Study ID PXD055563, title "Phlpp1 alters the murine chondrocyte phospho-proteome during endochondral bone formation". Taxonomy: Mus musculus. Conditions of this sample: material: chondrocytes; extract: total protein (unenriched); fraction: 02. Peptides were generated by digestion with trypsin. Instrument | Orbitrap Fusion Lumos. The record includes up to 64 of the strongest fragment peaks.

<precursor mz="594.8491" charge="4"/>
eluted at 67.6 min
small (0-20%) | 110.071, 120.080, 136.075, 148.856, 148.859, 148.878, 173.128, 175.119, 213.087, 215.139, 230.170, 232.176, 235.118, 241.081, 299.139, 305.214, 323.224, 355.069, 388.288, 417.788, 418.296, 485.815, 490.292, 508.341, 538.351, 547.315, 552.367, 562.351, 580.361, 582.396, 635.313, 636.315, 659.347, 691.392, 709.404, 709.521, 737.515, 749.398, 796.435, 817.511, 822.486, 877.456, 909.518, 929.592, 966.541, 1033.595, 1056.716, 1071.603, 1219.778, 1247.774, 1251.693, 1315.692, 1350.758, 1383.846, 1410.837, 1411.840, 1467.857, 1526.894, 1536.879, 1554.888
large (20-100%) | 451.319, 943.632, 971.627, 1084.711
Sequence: [TMTpro]-K[TMTpro]PHIYYGSLEEK[TMTpro]
Certainty: 0.99
Modifications: a TMTpro tag on the N-terminus, a TMTpro tag on K1 and a TMTpro tag on K12 | Formula: C92[13C]21H177N19[15N]6O29 | Precursor error: +0.1 ppm | Cleavages seen: 11 of 11 | Source protein: U4/U6 small nuclear ribonucleoprotein Prp4 (Prpf4, Q9DAW6) | Protein positions: 26-37 | Taxon: Mus musculus | Order not shown by the fragments: none
Matched peaks: y1 451.319 | y2 580.361 | y3 709.404 | y4 822.486 | y5 909.518 | y6 966.541 | b1 737.515 | b2 2+ 417.788 | b3 971.627 | b4 1084.711 | b5 1247.774 | b6 1410.837 | b7 1467.857 | b8 1554.888 | y2-H2O 562.351 | y3-H2O 691.392 | b8-H2O 1536.879 | a1 709.521 | a3 943.632 | a4 1056.716 | a5 1219.778 | a8 1526.894 | internal-PH 235.118 | immonium H 110.071 | immonium Y 136.075 | tag ion 305.214 | b6 isotope 1411.840